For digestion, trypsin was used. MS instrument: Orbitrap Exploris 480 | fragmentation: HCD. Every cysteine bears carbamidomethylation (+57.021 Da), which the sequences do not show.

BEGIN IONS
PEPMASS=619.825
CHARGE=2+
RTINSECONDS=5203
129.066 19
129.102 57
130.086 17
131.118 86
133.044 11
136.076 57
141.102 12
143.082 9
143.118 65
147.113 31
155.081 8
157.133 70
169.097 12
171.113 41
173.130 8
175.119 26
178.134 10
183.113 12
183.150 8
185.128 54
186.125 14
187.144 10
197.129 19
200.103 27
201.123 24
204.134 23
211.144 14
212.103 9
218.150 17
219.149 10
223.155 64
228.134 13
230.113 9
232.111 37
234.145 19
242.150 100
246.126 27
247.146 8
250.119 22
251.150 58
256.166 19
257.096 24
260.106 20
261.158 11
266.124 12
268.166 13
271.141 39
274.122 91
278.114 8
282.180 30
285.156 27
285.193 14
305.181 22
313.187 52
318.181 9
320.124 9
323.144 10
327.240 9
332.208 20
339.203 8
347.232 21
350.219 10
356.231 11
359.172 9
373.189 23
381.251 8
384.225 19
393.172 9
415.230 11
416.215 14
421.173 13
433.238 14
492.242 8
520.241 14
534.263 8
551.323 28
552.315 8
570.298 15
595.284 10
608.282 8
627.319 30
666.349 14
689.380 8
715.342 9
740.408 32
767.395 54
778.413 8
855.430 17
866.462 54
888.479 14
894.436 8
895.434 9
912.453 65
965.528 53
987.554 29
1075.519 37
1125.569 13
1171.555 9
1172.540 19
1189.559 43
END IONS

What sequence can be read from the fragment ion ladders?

Neutral mass 1237.635 Da (precursor m/z 619.825, 2+).

y series, read from the C-terminus, beginning at water plus a proton (19.018):
y1 147.113: +128.095 = K
y2 234.145: +87.032 = S
y3 347.232: +113.087 = L/I
y5 551.323: +204.091 = a gap, perhaps F + G
y6 666.349: +115.026 = D
y7 767.395: +101.046 = T
y8 866.462: +99.067 = V
y9 965.528: +99.066 = V
y10 1125.569: +160.041 = C(+57.02)
Delta (MH+ - last y): 113.07 = L/I

b ions, from the N-terminus, starting at a proton (1.007):
b2 274.122: +273.115 = a gap, perhaps C(+57.02) + L/I, or S + W
b3 373.189: +99.067 = V

Result: LCVVTD{204.091}LSK, incomplete where a mass is shown. Each L may be isoleucine.

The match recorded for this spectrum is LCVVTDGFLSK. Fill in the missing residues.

204.091 = GF (calculated 204.090)
Total: 1237.638 Da calculated, 1237.635 Da from the precursor.

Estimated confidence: 99%
Explained peaks: 129.102 = y1-H2O, 130.086 = y1-NH3, 133.044 = immonium C(cam), 147.113 = y1, 234.145 = y2, 246.126 = a2, 274.122 = b2, 347.232 = y3, 373.189 = b3, 551.323 = y5, 666.349 = y6, 767.395 = y7, 866.462 = y8, 965.528 = y9, 1125.569 = y10
Another precursor seems to contribute: GAIAALGINYGDLGHQTGK (3+, m/z 619.33): 129.066 = b2, 204.134 = y2, 242.150 = b3, 305.181 = y3, 313.187 = b4, 384.225 = b5, 433.238 = y4, 570.298 = y5, 627.319 = y6, 740.408 = y7, 855.430 = y8, 912.453 = y9, 1075.519 = y10, 1189.559 = y11